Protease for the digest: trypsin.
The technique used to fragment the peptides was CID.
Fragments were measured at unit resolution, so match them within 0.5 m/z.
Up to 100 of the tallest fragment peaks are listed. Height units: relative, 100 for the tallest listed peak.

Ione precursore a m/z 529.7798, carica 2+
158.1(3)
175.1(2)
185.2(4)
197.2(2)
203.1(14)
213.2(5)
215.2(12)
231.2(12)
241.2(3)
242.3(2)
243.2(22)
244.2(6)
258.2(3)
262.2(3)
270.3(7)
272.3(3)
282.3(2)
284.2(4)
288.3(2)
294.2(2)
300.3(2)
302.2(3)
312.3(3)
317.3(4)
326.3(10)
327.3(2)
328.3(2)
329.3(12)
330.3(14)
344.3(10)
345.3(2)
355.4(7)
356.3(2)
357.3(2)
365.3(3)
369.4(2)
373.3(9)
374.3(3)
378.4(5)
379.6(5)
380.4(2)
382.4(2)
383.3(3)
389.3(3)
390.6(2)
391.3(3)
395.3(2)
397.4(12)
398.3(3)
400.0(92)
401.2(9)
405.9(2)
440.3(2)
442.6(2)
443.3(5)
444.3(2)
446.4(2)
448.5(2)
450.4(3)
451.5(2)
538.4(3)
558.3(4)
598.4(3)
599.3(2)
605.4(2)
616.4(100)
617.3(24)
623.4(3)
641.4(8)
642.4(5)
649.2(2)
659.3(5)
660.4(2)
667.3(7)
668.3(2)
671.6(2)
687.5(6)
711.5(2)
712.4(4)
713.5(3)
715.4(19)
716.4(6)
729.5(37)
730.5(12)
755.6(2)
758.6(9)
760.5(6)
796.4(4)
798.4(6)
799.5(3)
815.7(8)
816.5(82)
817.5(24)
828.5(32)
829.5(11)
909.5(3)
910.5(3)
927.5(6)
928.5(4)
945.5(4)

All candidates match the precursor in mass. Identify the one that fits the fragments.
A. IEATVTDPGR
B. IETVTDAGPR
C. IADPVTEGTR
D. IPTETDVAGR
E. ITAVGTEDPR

IETVTDAGPR (B). Compare the matched b and y ions: 8 for A, 14 for B, 7 for C, 4 for D and 6 for E.

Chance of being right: 0.99
Fragment matches: 158.1 (y(1)-NH3+), 175.1 (y(1)+), 215.2 (a(2)+), 243.2 (b(2)+), 272.3 (y(2)+), 326.3 (b(3)-H2O+), 329.3 (y(3)+), 344.3 (b(3)+), 400.0 (y(8)-H2O++ or y(4)+), 443.3 (b(4)+), 598.4 (y(6)-H2O+), 616.4 (y(6)+), 617.3 (y(6)+ 13C), 641.4 (b(6)-H2O+), 659.3 (b(6)+), 660.4 (b(6)+ 13C), 712.4 (b(7)-H2O+), 715.4 (y(7)+), 716.4 (y(7)+ 13C), 798.4 (y(8)-H2O+), 816.5 (y(8)+), 817.5 (y(8)+ 13C), 927.5 (y(9)-H2O+), 945.5 (y(9)+)